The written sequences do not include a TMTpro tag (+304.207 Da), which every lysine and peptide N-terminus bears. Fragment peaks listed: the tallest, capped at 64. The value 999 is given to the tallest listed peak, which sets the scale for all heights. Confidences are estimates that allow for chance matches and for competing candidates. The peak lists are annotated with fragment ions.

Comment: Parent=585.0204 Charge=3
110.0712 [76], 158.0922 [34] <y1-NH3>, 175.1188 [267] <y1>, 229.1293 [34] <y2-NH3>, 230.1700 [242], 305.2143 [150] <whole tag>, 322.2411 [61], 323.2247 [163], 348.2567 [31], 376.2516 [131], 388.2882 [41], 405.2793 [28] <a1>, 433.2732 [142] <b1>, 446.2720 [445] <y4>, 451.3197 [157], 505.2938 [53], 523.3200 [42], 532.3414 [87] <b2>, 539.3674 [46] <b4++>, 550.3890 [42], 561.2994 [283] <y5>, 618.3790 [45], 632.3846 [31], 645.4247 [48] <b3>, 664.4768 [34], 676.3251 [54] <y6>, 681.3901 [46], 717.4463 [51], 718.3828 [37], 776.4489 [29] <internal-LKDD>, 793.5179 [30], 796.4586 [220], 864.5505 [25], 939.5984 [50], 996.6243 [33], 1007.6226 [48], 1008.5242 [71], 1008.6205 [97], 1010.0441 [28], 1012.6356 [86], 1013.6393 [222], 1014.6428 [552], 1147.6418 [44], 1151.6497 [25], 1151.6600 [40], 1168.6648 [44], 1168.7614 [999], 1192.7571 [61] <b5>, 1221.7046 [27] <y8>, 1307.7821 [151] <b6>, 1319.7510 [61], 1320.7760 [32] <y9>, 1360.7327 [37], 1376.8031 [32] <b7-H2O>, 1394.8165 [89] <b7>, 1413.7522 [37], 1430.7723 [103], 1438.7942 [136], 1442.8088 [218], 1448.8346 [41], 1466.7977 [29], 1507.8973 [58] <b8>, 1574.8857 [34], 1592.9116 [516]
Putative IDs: {"QVLKDDSLAR": "99%"}
Monoisotopic mass: 1752.0391 Da | Precursor mass error: +0.2 ppm | Cleavages seen: 9 of 9 | From protein: Inner nuclear membrane protein Man1 (Lemd3, Q9WU40) | Order not fixed by the main ion series: none

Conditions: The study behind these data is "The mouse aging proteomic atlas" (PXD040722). Derived from Mus musculus. Recorded for this sample: strain: C57BL/6J; genotype: wild type; mixed in run: ages 6, 15, 24 and 30 months. The protease used was trypsin. Instrument of acquisition: Orbitrap Fusion Lumos.